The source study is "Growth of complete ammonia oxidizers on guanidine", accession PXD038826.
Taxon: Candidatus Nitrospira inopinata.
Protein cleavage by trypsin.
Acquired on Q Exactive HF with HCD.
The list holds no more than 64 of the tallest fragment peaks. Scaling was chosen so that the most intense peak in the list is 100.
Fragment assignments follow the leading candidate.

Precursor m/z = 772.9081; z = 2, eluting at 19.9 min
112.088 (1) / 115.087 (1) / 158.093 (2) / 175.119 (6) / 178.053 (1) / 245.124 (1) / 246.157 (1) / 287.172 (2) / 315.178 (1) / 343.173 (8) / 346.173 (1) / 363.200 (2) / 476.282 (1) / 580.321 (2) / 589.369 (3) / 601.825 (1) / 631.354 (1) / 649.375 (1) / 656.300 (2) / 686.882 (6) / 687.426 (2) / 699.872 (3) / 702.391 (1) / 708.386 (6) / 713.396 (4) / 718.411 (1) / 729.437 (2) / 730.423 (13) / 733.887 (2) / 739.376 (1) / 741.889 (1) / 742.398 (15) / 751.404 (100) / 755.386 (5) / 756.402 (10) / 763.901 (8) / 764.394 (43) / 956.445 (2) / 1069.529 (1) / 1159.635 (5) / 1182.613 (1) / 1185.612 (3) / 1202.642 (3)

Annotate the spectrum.
| m/z | ion |
|---|---|
| 175.119 | y1 +R |
| 363.200 | y3 +TS |
| 476.282 | y4 +L |
| 589.369 | y5 +I |
| 718.411 | y6 +E |
| 1202.642 | y10 |
| 601.825 | y10^2 |
| 708.386 | y12^2 +GR |
| 343.173 | b3 +EGR |
| 656.300 | b6 +PSE |
| 956.445 | b8 +K(+43.01)E |
| 1069.529 | b9 +I |
| 1182.613 | b10 +L |
| 158.093 | y1-NH3 |
| 245.124 | y2-NH3 |
| 346.173 | y3-NH3 |
| 1185.612 | y10-NH3 |
| 699.872 | y12-NH3^2 |
| 315.178 | a3 |
| 763.901 | prec-H2O^2 |
| 764.394 | prec-NH3^2 |
| 112.088 | Imm-R-NH3 |

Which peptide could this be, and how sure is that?
EGRPSEK(+43.01)EILTSR
Estimated probability: 0.90

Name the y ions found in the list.
y1, y3, y4, y5, y6, y10 and y12.